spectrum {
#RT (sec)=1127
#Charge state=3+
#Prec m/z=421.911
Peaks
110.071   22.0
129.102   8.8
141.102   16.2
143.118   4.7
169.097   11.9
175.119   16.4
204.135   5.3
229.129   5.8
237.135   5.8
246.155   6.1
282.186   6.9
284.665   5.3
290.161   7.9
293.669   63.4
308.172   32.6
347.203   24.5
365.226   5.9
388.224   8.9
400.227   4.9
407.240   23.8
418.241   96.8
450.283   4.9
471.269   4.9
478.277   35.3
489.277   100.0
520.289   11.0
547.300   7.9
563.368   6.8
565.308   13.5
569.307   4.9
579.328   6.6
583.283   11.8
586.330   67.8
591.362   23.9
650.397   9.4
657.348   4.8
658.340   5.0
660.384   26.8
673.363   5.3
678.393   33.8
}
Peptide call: GLHVALSPAATAR, 99%
Modifications: none
Matched intensity: 89%
Backbone bonds with an ion: 10 of 12
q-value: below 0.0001
Order not shown by the fragments: G1-H3
What each peak is: imm. H 110.071; int(PA-CO) 141.102; a2 143.118; int(PA) 169.097; y1 175.119; y2-NH3 229.129; int(HV) 237.135; y2 246.155; y6-H2O++ 284.665; b3-H2O 290.161; y6++ 293.669; b3 308.172; y3 347.203; b8++ 388.224; y4-H2O 400.227; b4 407.240; y4 418.241; a5 450.283; y5-H2O 471.269; b5 478.277; y5 489.277; a6 563.368; y6-NH3 569.307; y6 586.330; b6 591.362; a7 650.397; b7-H2O 660.384; y7 673.363; b7 678.393

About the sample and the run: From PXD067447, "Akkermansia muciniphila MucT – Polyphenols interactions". The sample derives from Akkermansia muciniphila ATCC BAA-835. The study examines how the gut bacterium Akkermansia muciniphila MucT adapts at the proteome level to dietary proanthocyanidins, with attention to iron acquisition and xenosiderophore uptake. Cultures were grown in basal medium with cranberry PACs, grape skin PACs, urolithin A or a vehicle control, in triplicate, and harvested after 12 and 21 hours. Sample details: strain: MucT (ATCC BAA-835); material: cells; medium: basal medium; treatment: vehicle control; time: 12 h. Protein cleavage by trypsin. Instrument: Orbitrap Exploris 480, HCD.